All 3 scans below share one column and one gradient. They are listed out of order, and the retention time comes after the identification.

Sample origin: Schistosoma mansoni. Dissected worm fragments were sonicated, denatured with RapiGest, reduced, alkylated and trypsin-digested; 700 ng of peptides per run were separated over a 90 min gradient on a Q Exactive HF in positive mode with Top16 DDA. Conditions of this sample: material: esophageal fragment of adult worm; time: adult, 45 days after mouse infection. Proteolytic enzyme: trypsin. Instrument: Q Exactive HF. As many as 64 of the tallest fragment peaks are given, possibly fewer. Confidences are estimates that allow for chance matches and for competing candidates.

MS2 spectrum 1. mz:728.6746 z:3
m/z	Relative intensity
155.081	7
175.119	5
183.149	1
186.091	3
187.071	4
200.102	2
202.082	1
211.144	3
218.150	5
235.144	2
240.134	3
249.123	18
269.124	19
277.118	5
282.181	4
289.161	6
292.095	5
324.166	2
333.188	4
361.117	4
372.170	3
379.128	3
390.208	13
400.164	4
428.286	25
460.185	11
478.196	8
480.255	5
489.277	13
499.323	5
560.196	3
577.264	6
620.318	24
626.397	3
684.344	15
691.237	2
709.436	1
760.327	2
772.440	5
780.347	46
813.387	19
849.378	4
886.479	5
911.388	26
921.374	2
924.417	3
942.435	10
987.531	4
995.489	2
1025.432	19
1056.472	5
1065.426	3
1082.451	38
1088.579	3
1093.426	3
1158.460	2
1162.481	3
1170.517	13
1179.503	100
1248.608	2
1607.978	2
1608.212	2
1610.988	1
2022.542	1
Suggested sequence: [Carbamidomethyl]-SM[Oxidation]SVVSNASC[Carbamidomethyl]TTNC[Carbamidomethyl]LAPLAK (90%)
Interpreted peaks:
218.150,y2
292.095,b2
361.117,b3-H2O
379.128,b3
428.286,y4
460.185,b4-H2O
478.196,b4
499.323,y5
577.264,b5
760.327,b7-H2O
772.440,y7
849.378,b8
886.479,y8
987.531,y9
1088.579,y10
1248.608,y11
tR = 47.4 min

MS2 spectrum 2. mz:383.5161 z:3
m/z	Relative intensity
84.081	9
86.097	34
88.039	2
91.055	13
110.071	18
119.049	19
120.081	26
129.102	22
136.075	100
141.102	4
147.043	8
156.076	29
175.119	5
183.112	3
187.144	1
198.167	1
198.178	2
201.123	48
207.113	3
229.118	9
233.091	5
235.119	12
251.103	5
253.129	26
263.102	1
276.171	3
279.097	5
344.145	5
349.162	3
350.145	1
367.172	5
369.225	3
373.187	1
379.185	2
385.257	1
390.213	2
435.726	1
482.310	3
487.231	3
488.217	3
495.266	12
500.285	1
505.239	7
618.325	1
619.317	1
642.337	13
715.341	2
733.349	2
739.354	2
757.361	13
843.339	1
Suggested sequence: YDLDFKNPH (99%)
Interpreted peaks:
84.081,imm K-NH3
86.097,imm L/I
88.039,imm D
110.071,imm H
120.081,imm F
136.075,imm Y
156.076,y1
201.123,internal DL-CO
229.118,internal DL
235.119,y2-H2O
251.103,a2
253.129,y2
263.102,internal DF
276.171,internal FK
279.097,b2
344.145,internal DLD
349.162,y3-H2O
350.145,y3-NH3
367.172,y3
379.185,y6++
390.213,internal FKN
435.726,y7++
495.266,y4
505.239,internal DFKN
642.337,y5
739.354,y6-H2O
757.361,y6
tR = 39.2 min

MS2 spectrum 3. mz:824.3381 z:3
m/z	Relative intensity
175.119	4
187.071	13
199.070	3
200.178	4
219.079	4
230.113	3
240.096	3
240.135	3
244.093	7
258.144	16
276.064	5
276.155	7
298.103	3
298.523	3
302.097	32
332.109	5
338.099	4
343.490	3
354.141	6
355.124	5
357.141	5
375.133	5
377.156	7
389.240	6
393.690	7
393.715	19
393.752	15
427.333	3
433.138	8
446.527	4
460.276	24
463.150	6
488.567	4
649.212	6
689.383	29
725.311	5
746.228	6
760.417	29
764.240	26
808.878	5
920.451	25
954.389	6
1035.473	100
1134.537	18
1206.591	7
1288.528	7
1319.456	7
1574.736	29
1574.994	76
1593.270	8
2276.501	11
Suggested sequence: N[Deamidated]ADMSEDMQQDAVDC[Carbamidomethyl]ATQALEK (98%)
Interpreted peaks:
187.071,b2
219.079,internal MS
230.113,internal TQ
244.093,internal QD
258.144,y2-H2O
276.064,internal DC[Carbamidomethyl]
276.155,y2
302.097,b3
332.109,internal SED
375.133,internal DMQ
389.240,y3
433.138,b4
460.276,y4
463.150,internal DMSE
649.212,b6
689.383,y6
746.228,b7-H2O
760.417,y7
764.240,b7
920.451,y8
1035.473,y9
1134.537,y10
1319.456,b12-H2O
tR = 70.4 min